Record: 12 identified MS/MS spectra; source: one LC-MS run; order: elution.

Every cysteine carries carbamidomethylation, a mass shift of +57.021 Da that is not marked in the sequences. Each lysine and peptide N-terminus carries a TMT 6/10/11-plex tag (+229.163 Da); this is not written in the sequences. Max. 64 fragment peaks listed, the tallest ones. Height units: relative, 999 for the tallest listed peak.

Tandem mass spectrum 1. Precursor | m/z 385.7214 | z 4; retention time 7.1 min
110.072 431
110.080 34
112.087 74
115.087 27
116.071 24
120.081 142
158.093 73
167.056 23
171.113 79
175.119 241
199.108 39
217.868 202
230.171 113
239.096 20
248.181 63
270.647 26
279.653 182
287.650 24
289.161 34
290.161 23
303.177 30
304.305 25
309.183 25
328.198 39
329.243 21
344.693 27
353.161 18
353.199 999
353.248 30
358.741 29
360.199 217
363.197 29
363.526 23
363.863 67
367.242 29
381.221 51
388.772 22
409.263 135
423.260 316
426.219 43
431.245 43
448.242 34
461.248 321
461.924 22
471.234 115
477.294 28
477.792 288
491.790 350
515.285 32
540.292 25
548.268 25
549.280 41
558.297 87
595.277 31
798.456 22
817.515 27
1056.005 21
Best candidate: EKEHPTGGAR (confident)
Formula: C60[13C]8H112N18[15N]2O20
Error: -0.4 ppm
Matched intensity: 49%
From protein: Nuclear mitotic apparatus protein 1 (Numa1, F1LW91)
Labelled peaks: 110.07 immonium H, 112.09 immonium R-NH3, 158.09 y1-NH3, 171.11 internal PT-CO, 175.12 y1, 199.11 internal PT, 230.17 intact tag, 270.65 y6-H2O 2+, 279.65 y6 2+, 303.18 y3, 328.20 b4 3+, 358.74 b2 2+, 360.20 y4, 381.22 prec-H2O 4+, 423.26 b3 2+, 461.25 y5, 491.79 b4 2+, 540.29 y6-H2O, 558.30 y6, 817.52 a3

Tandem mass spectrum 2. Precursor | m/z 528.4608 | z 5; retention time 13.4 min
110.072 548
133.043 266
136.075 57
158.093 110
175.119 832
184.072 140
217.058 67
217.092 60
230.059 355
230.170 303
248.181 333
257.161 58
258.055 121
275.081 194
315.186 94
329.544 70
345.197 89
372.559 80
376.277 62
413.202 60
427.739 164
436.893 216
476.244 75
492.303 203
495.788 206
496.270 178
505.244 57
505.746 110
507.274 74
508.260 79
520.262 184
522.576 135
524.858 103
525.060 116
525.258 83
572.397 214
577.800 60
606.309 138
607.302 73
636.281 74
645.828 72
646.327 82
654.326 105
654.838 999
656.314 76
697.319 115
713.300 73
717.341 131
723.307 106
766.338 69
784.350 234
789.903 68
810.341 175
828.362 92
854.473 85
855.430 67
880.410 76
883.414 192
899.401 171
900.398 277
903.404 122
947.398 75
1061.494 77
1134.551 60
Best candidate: VYHKEESSCIHSSCTAER (confident)
Formula: C104[13C]8H178N30[15N]2O37S2
Error: -0.2 ppm
Matched intensity: 34%
Labelled peaks: 110.07 immonium H, 133.04 immonium C(cam), 136.08 immonium Y, 158.09 y1-NH3, 175.12 y1, 230.17 intact tag, 315.19 b3 2+, 329.54 b4 3+, 372.56 b5 3+, 476.24 y4, 492.30 b2, 524.86 prec-H2O 5+, 525.06 prec-NH3 5+, 525.26 prec-NH3 5+ M+1, 636.28 y5, 723.31 y6, 789.90 b9 2+, 810.34 y7, 947.40 y8

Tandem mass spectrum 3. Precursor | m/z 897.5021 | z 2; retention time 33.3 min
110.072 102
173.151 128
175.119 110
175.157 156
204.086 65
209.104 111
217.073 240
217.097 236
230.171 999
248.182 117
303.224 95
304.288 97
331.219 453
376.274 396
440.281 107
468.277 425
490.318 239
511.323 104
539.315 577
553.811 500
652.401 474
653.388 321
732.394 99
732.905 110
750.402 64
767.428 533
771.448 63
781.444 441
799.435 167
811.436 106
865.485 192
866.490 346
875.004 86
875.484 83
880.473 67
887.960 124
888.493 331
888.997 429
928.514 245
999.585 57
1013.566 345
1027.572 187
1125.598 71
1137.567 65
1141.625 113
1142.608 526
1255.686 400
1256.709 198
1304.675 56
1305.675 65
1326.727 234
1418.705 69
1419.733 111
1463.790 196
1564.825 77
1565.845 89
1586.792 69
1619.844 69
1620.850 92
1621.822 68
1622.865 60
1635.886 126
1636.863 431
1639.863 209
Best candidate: THAIEFVNYNK (confident)
Formula: C77[13C]8H130N18[15N]2O22
Error: +1.0 ppm
Matched intensity: 68%
Labelled peaks: 110.07 immonium H, 209.10 internal HA, 230.17 intact tag, 303.22 a1, 331.22 b1, 376.27 y1, 440.28 a2, 468.28 b2, 490.32 y2, 511.32 a3, 539.32 b3, 652.40 b4, 653.39 y3, 732.39 y10 2+, 750.40 y4-NH3, 767.43 y4, 781.44 b5, 866.49 y5, 888.49 prec-H2O 2+, 889.00 prec-NH3 2+, 928.51 b6, 999.59 a7, 1013.57 y6, 1027.57 b7, 1125.60 y7-NH3, 1141.63 b8, 1142.61 y7, 1255.69 y8, 1304.68 b9, 1305.68 b9 M+1, 1326.73 y9, 1418.71 b10, 1463.79 y10

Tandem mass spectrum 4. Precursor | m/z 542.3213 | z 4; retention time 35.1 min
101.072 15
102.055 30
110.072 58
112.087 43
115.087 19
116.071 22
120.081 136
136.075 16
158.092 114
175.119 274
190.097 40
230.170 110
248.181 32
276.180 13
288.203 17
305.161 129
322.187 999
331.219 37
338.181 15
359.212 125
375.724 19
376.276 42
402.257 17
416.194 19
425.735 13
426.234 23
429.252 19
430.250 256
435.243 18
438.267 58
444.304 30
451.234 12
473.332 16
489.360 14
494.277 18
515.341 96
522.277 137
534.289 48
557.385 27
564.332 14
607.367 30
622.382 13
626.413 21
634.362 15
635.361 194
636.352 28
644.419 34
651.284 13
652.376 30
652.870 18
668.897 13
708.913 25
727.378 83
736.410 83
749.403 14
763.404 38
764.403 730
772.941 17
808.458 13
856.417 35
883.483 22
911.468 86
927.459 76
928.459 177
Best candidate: AHIAQLCEKAGLLQR (fairly confident)
Formula: C89[13C]8H166N26[15N]2O25S
Error: +2.4 ppm
Matched intensity: 17%
From protein: Clathrin heavy chain 1 (Cltc, P11442)
Labelled peaks: 101.07 immonium Q, 102.06 immonium E, 110.07 immonium H, 112.09 immonium R-NH3, 158.09 y1-NH3, 175.12 y1, 230.17 intact tag, 276.18 b3 2+, 375.72 b5 2+, 435.24 y9 3+, 438.27 b2, 622.38 b4, 652.38 y9 2+, 708.91 y10 2+, 772.94 y11 2+, 808.46 y12 2+

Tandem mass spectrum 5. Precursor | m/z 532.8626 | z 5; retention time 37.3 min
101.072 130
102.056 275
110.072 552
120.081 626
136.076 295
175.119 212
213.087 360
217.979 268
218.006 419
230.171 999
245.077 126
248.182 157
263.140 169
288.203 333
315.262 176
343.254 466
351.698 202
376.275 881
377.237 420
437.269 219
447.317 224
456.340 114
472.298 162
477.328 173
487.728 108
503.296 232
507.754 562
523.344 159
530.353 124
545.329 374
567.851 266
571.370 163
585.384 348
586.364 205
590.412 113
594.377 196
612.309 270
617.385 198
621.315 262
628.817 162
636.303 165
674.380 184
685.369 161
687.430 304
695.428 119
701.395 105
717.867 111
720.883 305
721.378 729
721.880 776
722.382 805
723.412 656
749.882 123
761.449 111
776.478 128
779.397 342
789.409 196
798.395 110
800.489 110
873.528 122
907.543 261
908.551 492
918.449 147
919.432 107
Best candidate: FPAEDEFPDLSSHNNHM[+15.9949]AK (fairly confident)
Formula: C111[13C]8H176N28[15N]2O37S
Error: +0.9 ppm
Matched intensity: 29%
From protein: Creatine kinase B-type (Ckb, P07335)
Labelled peaks: 102.06 immonium E, 110.07 immonium H, 120.08 immonium F, 230.17 intact tag, 376.28 y1, 377.24 b1, 447.32 y2, 530.35 y3-CH4SO, 545.33 b3, 674.38 b4, 717.87 y11-CH4SO 2+, 749.88 y11 2+, 789.41 b5, 798.40 y12 2+, 918.45 b6

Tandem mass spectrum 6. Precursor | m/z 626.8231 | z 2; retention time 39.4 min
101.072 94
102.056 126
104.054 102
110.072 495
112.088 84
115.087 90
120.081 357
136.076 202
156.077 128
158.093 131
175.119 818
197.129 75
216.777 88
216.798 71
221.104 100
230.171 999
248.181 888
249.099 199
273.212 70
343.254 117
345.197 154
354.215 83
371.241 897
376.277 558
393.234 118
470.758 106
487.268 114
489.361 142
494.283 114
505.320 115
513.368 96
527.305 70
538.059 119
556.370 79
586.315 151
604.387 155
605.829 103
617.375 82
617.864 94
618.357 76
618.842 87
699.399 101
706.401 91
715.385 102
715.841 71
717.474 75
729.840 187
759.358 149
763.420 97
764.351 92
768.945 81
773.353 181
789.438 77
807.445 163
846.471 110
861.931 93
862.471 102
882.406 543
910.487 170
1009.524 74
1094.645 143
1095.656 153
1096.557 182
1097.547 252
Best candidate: MCFVDPVR (fairly confident)
Formula: C52[13C]4H90N13[15N]O14S2
Error: +0.8 ppm
Matched intensity: 34%
Labelled peaks: 104.05 immonium M, 112.09 immonium R-NH3, 120.08 immonium F, 158.09 y1-NH3, 175.12 y1, 230.17 intact tag, 354.22 y3-NH3, 371.24 y3, 715.39 y6-NH3, 882.41 b5

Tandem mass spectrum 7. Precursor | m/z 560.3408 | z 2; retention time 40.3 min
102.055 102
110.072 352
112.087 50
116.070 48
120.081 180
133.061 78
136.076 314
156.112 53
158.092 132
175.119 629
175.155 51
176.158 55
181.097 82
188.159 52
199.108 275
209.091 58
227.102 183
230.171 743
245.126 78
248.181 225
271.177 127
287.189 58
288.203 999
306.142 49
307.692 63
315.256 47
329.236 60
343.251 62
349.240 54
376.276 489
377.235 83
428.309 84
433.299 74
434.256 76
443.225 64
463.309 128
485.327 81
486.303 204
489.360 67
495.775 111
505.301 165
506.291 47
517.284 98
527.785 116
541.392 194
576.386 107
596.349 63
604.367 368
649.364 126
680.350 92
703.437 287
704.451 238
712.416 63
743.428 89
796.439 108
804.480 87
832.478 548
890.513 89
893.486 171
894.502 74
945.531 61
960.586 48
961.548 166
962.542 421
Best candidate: GFAVVEIR (confident)
Formula: C49[13C]4H87N12[15N]O13
Error: +1.8 ppm
Matched intensity: 43%
Labelled peaks: 102.06 immonium E, 112.09 immonium R-NH3, 120.08 immonium F, 158.09 y1-NH3, 175.12 y1, 230.17 intact tag, 271.18 y2-NH3, 287.19 b1, 288.20 y2, 434.26 b2, 505.30 b3, 604.37 b4, 703.44 b5, 804.48 a6, 832.48 b6

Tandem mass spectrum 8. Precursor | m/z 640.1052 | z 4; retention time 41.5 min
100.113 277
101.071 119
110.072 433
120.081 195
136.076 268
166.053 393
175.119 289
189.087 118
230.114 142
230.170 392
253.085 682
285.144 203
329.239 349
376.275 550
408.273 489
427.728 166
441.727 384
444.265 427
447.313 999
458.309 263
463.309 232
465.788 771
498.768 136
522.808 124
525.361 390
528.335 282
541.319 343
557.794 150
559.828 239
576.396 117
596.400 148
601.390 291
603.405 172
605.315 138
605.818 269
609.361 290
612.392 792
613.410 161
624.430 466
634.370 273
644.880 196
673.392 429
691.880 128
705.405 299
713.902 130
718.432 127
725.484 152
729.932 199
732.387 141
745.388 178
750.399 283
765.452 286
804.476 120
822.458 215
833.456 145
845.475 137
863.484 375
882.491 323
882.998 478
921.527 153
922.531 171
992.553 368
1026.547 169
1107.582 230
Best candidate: VPVVTQGSDAQALTQDDGVAK (fairly confident)
Formula: C104[13C]8H187N27[15N]2O38
Error: +4.5 ppm
Matched intensity: 21%
From protein: Complement C3 (C3, P01026)
Labelled peaks: 101.07 immonium Q, 230.17 intact tag, 329.24 b1, 376.28 y1, 447.31 y2, 525.36 b3, 603.41 y4, 624.43 b4, 718.43 y5, 725.48 b5, 833.46 y6

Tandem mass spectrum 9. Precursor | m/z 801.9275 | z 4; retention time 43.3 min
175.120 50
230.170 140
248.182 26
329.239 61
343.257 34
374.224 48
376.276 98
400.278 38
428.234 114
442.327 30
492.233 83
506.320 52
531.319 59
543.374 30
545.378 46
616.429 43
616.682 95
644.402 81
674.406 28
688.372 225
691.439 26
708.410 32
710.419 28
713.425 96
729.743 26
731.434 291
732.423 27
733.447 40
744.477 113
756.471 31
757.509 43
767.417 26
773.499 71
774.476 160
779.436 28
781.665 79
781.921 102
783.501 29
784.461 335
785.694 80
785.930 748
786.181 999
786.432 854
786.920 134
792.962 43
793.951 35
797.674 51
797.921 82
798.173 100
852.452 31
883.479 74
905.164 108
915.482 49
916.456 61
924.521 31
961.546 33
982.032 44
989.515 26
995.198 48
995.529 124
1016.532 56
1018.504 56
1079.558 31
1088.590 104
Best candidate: M[+15.9949]DPVNNINVDKDKPYLYCFR (fairly confident)
Formula: C135[13C]12H229N32[15N]3O40S2
Error: +2.9 ppm
Matched intensity: 56%
From protein: Lipopolysaccharide-responsive and beige-like anchor protein (Lrba, A0A0G2JYR4)
Labelled peaks: 175.12 y1, 230.17 intact tag, 428.23 b2-CH4SO, 492.23 b2, 616.68 y10 3+, 688.37 y8 2+, 729.74 b13 3+, 785.93 prec-CH4SO 4+, 786.18 prec-CH4SO 4+ M+1, 786.43 prec-CH4SO 4+ M+2, 797.67 prec-NH3 4+, 797.92 prec-NH3 4+ M+1, 798.17 prec-NH3 4+ M+2, 905.16 y18 3+, 915.48 b12 2+, 924.52 y10 2+, 982.03 y11 2+, 1088.59 y13 2+

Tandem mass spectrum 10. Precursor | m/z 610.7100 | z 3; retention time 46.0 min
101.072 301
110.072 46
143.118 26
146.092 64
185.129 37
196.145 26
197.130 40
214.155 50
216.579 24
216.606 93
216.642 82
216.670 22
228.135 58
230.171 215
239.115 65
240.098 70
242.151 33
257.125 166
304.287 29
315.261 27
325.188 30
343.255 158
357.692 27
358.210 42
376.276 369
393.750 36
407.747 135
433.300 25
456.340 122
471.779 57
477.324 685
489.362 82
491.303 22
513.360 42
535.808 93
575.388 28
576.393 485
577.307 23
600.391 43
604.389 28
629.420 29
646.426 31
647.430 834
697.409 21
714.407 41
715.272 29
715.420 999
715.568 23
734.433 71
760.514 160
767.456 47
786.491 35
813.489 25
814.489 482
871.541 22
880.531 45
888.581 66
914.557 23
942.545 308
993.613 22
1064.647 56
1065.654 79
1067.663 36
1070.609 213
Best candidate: ILGSDVQQIAVTK (confident)
Formula: C76[13C]8H146N18[15N]2O24
Error: +2.9 ppm
Matched intensity: 78%
From protein: Plasminogen (Plg, Q01177)
Labelled peaks: 101.07 immonium Q, 185.13 internal IA, 214.16 internal QI-CO, 228.14 internal VQ, 230.17 intact tag, 242.15 internal QI, 257.13 internal QQ, 315.26 a1, 343.26 b1, 376.28 y1, 456.34 b2, 477.32 y2, 513.36 b3, 576.39 y3, 600.39 b4, 629.42 y4-H2O, 647.43 y4, 697.41 b5-H2O, 715.42 b5, 760.51 y5, 786.49 a6, 814.49 b6, 871.54 y6-NH3, 888.58 y6, 914.56 a7, 942.55 b7, 1070.61 b8

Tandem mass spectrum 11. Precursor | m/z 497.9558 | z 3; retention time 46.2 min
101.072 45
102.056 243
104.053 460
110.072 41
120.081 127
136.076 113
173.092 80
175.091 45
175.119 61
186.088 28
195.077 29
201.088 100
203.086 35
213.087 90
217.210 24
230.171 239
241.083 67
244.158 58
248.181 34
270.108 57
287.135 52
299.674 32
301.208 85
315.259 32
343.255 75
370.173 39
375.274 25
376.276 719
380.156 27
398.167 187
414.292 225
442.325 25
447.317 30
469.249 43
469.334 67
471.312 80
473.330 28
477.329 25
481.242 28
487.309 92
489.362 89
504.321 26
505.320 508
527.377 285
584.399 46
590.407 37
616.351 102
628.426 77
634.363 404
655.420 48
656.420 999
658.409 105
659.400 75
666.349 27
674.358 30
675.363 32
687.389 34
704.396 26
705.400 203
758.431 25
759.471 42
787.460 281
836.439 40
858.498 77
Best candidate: ALLEMAEEK (confident)
Formula: C60[13C]8H116N12[15N]2O20S
Error: +2.4 ppm
Matched intensity: 72%
From protein: Taxilin alpha (Txlna, B2GV14)
Labelled peaks: 102.06 immonium E, 104.05 immonium M, 173.09 internal AE-CO, 175.09 internal MA-CO, 201.09 internal AE, 203.09 internal MA, 230.17 intact tag, 244.16 y2-H2O 2+, 301.21 b1, 376.28 y1, 414.29 b2, 487.31 y2-H2O, 505.32 y2, 527.38 b3, 616.35 y3-H2O, 628.43 a4, 634.36 y3, 656.42 b4, 687.39 y4-H2O, 705.40 y4, 759.47 a5, 787.46 b5, 836.44 y5, 858.50 b6

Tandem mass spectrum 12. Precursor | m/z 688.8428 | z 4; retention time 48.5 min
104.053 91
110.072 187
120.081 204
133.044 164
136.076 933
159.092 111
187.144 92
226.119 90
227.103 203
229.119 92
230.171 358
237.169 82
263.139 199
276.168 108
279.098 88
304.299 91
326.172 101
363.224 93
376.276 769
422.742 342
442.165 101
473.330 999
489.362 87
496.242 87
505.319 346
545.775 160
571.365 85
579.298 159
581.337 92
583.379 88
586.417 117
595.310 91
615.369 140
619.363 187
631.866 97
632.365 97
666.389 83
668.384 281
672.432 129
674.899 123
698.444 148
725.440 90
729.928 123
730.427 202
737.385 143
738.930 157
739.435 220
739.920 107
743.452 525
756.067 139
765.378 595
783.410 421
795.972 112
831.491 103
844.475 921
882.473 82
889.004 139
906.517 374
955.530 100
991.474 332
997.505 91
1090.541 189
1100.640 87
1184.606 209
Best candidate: YEGWPEVVEMEGCIPQKQD (fairly confident)
Formula: C116[13C]8H188N26[15N]2O38S2
Error: +4.8 ppm
Matched intensity: 35%
From protein: Protein FAM3C (Fam3c, Q810F4)
Labelled peaks: 104.05 immonium M, 133.04 immonium C(cam), 136.08 immonium Y, 159.09 immonium W, 230.17 intact tag, 326.17 internal PEV, 422.74 y5 2+, 579.30 b3, 583.38 internal PQK, 619.36 y3, 737.39 a4, 765.38 b4, 844.48 y5, 991.47 b6, 1090.54 b7
Probably mixed in: DLLTAYYDVDYEK, 3+, precursor 689.36. Ions: 376.28 y1, 505.32 y2, 571.37 b3, 668.38 y3, 743.45 b5, 783.41 y4, 882.47 y5, 906.52 b6, 997.51 y6, 1184.61 b8

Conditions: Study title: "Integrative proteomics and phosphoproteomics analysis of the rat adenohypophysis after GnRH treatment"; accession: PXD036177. The sample analysed here came from Rattus norvegicus. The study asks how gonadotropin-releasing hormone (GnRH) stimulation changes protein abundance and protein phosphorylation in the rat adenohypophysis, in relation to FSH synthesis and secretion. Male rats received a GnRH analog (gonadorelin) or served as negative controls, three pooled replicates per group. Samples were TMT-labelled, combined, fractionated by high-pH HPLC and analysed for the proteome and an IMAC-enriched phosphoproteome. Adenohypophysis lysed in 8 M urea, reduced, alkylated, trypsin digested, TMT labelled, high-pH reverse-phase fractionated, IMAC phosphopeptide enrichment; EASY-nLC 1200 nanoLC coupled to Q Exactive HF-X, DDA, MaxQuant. Sample conditions: material: adenohypophysis; multiplexed conditions: negative control and GnRH (gonadorelin) treated. enzyme=trypsin. Precursors were fragmented using HCD.